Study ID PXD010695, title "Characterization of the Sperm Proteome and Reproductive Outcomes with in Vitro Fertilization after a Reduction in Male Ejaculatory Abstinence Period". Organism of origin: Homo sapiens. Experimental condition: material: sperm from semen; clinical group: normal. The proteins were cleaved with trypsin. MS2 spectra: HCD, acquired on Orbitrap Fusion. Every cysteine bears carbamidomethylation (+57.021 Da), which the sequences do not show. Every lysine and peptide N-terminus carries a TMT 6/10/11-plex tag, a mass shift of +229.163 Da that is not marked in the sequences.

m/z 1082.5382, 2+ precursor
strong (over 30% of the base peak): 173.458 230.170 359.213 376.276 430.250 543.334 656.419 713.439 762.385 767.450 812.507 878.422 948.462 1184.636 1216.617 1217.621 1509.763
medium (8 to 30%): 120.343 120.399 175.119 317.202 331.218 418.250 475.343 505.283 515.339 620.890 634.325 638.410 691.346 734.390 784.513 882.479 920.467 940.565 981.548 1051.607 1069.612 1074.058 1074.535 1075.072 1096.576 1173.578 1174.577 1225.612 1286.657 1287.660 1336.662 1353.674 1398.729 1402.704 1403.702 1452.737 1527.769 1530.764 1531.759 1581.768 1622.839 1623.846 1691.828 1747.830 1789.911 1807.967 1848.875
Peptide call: STSEGAWPQLPSGLSMMR
Conf.: 99%
Other contenders: n/a
Modifications: only the fixed ones; Error: -1.7 ppm; Explained intensity: 36%; Source protein: Gasdermin-D (GSDMD, P57764); Protein positions: 250-267; Stretches of unproven order: P8-Q9, P11-G13, L14-M17
What each peak is: y_1 = 175.119, tag ion = 230.170, b_1 = 317.202, b_2 = 418.250, b_3 = 505.283, b_4 = 634.325, b_5 = 691.346, a_6 = 734.390, b_6 = 762.385, y_8 = 878.422, a_7 = 920.467, b_7 = 948.462, b_9 = 1173.578, b_9 iso1 = 1174.577, y_11 = 1216.617, b_10 = 1286.657, y_12 = 1402.704, y_12 iso1 = 1403.702, b_12-18 = 1452.737, b_13-18 = 1509.763, b_13 = 1527.769, y_14 = 1530.764, b_14-18 = 1622.839, b_14-18 iso1 = 1623.846